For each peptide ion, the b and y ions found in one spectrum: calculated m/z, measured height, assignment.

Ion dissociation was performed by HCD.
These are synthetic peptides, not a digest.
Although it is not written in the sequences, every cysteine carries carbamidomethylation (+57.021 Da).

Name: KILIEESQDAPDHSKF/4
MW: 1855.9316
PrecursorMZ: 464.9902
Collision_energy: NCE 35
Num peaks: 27
166.086 50 y1
242.186 13 b2
259.640 8 y4++
294.181 19 y2
299.202 3 b5++
317.153 3 y5++
348.830 1 y9+++
355.270 67 b3
363.723 2 b6++
365.680 100 y6++
377.840 3 y10+++
381.213 20 y3
401.198 36 y7++
407.239 2 b7++
458.712 25 y8++
468.354 52 b4
518.272 20 y4
522.741 4 y9++
566.257 16 y10++
597.397 23 b5
630.778 2 y11++
633.299 8 y5
726.440 11 b6
730.352 41 y6
801.389 14 y7
813.472 2 b7
916.416 13 y8

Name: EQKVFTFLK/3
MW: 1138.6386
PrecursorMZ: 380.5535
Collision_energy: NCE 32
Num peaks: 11
147.113 100 y1
204.136 3 y3++
254.660 2 y4++
258.108 3 b2
260.197 85 y2
386.203 2 b3
407.265 41 y3
485.272 5 b4
508.313 32 y4
655.381 9 y5
754.450 3 y6

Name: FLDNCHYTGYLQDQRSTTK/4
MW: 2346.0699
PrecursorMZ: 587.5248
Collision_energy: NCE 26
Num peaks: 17
147.113 3 y1
175.108 5 y3++
261.160 10 b2
360.704 8 y6++
376.187 2 b3
394.163 1 b6++
566.613 3 y14+++
619.956 2 y15+++
648.831 3 y11++
657.971 8 y16+++
696.313 100 y17+++
699.355 7 y12++
734.008 33 y18+++
734.329 38 b18+++
780.886 6 y13++
849.416 3 y14++
929.431 2 y15++

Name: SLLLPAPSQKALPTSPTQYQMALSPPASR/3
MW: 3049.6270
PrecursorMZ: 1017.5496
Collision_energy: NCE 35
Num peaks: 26
175.119 9 y1
201.123 100 b2
262.151 2 y2
314.207 69 b3
333.188 1 y3
427.292 3 b4
430.241 7 y4
524.344 1 b5
527.294 68 y5
614.326 37 y6
727.410 20 y7
798.447 27 y8
907.525 2 b9
929.487 24 y9
1057.546 15 y10
1106.657 4 b11
1219.741 4 b12
1220.609 12 y11
1228.634 1 y23++
1312.679 2 y25++
1348.668 3 y12
1449.715 3 y13
1546.768 8 y14
1633.800 2 y15
1831.901 13 y17
1944.985 1 y18

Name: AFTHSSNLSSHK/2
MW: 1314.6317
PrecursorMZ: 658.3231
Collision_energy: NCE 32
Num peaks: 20
147.113 14 y1
219.113 23 b2
284.172 27 y2
320.160 13 b3
371.204 15 y3
457.219 10 b4
458.236 23 y4
498.746 83 y9++
544.251 13 b5
549.270 73 y10++
585.270 14 b11++
622.805 19 y11++
745.326 5 b7
772.395 42 y7
858.410 16 b8
859.427 100 y8
945.442 6 b9
996.486 47 y9
1032.474 10 b10
1097.533 22 y10

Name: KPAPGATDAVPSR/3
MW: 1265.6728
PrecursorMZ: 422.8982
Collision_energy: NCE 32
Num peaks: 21
175.119 15 y1
180.106 14 y3++
226.155 4 b2
229.640 1 y4++
262.151 8 y2
297.192 6 b3
312.179 1 b7++
359.204 100 y3
369.693 2 b8++
405.211 2 b9++
451.266 7 b5
454.745 1 b10++
458.272 13 y4
522.303 15 b6
529.309 15 y5
623.351 3 b7
644.336 10 y6
738.378 20 b8
745.384 1 y7
809.415 27 b9
908.484 1 b10